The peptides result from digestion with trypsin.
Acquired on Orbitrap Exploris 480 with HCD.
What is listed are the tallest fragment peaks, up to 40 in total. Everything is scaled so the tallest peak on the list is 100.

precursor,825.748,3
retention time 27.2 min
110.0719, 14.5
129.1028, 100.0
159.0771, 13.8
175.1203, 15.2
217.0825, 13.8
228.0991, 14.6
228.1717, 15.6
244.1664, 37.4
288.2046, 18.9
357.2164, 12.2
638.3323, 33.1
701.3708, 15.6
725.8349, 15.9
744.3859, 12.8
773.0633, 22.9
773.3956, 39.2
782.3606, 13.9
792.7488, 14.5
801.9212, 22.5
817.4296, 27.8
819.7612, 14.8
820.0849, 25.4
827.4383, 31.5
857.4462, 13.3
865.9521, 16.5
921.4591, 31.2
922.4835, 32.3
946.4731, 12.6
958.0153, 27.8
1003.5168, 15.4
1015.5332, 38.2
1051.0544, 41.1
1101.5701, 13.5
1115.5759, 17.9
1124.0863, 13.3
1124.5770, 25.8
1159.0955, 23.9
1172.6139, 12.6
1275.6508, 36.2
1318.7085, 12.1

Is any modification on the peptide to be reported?
None.

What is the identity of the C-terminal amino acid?
It is arginine (R).

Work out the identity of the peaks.
175.1203 (y1), 288.2046 (y2), 921.4591 (y7), 1275.6508 (y10), 638.3323 (y10++), 801.9212 (y13++), 865.9521 (y14++), 922.4835 (y15++), 958.0153 (y16++), 1015.5332 (y17++), 1051.0544 (y18++), 1115.5759 (y19++), 1159.0955 (y20++), 773.0633 (y20+++), 159.0771 (b2), 857.4462 (y14-NH3++), 228.0991 (b3-H2O), 820.0849 (parent-NH3+++), 217.0825 (internal SE), 773.3956 (y20+++ isotope)

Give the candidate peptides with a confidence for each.
* GTSEADALQKQAPEKGWNFELR - 99%